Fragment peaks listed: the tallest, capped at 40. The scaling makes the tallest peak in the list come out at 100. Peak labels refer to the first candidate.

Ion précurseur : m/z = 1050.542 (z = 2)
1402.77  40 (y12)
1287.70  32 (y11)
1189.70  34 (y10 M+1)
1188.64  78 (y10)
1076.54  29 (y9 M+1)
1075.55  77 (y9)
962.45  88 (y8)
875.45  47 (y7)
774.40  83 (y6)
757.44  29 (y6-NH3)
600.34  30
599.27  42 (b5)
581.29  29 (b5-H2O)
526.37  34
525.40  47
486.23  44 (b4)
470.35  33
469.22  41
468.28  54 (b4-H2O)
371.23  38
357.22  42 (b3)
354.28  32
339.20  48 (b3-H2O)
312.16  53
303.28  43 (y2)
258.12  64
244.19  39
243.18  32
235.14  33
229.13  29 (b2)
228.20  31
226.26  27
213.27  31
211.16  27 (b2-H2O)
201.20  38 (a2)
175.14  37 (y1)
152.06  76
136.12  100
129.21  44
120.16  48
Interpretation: EVQELVDVLLSTPNMEQR
Confidence in the match: probable, 90%
Chemical formula: C89H150N24O32S
Cleavages seen: 13 of 17
Source protein: Formate hydrogenlyase subunit 5 (hycE, P16431)
Position in protein: 355-372

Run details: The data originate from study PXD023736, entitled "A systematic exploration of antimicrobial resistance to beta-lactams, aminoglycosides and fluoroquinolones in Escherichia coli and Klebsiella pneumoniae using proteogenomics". organism=Escherichia coli. Experimental condition: material: cell pellet; medium: Mueller-Hinton II broth; time: overnight culture. The digest was prepared with trypsin. Spectra were recorded on Orbitrap Fusion Lumos using HCD fragmentation. Fragment tolerance: 0.5 m/z.